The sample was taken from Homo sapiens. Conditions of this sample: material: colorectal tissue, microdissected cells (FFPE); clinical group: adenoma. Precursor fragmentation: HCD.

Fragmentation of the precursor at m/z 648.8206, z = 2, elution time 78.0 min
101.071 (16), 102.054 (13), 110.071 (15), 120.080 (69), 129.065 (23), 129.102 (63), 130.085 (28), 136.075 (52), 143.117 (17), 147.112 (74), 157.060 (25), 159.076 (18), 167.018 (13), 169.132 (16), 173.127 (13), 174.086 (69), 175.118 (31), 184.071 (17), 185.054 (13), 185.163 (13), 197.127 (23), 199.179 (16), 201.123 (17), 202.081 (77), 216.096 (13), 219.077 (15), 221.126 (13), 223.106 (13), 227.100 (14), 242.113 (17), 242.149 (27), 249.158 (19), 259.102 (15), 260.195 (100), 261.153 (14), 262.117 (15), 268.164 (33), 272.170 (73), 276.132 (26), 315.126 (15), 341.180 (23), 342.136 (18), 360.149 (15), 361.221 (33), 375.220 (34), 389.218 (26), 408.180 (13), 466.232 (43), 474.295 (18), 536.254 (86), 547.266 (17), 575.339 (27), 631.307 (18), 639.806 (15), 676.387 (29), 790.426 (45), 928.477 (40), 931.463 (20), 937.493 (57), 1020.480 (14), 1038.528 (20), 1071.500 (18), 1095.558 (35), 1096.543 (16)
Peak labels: 147.11 = y1 +K, 260.20 = y2 +I, 375.22 = y3 +D, 474.30 = y4 +V, 575.34 = y5 +T, 676.39 = y6 +T, 790.43 = y7 +N, 937.49 = y8 +F, 1095.56 = y10 +GT, 202.08 = b2 +NS, 259.10 = b3 +G, 360.15 = b4 +T, 129.10 = y1-H2O, 130.09 = y1-NH3, 184.07 = b2-H2O, 185.05 = b2-NH3, 342.14 = b4-H2O, 174.09 = a2, 159.08 = int(GT), 173.13 = int(TV-CO), 201.12 = int(TV), 216.10 = int(NT), 262.12 = int(FN), 120.08 = immonium F
Suggested sequence: NSGTFNTTVDIK
Assignment confidence: 99%
Next best: none close
Molecular formula: C55H89N15O21
Theoretical neutral mass: 1295.6357 Da
Error: -7.0 ppm
Matched intensity: 48%
Cleavages seen: 10 of 11
From protein: Dynamin-like GTPase OPA1, mitochondrial (OPA1, O60313)